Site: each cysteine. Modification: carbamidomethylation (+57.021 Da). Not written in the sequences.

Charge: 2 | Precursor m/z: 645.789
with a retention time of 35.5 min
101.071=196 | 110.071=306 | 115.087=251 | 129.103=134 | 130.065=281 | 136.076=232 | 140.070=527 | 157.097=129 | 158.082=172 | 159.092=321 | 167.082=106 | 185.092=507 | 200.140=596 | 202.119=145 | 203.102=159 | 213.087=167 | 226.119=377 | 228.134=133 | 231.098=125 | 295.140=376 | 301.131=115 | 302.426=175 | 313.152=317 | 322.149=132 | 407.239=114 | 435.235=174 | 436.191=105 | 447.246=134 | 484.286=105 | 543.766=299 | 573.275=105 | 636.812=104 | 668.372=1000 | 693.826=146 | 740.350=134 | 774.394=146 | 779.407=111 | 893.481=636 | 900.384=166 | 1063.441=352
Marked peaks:
ion	m/z
a2	200.140
y8	1063.441
immonium Y	136.076
y7	900.384
y1-H2O	129.103
y6	740.350
b2	228.134
Call: NLYCYSDVEK 70%

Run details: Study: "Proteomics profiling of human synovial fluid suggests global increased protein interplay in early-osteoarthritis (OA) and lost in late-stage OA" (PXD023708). Species of origin: Homo sapiens. Protease: trypsin. Instrument: Q Exactive HF-X, HCD.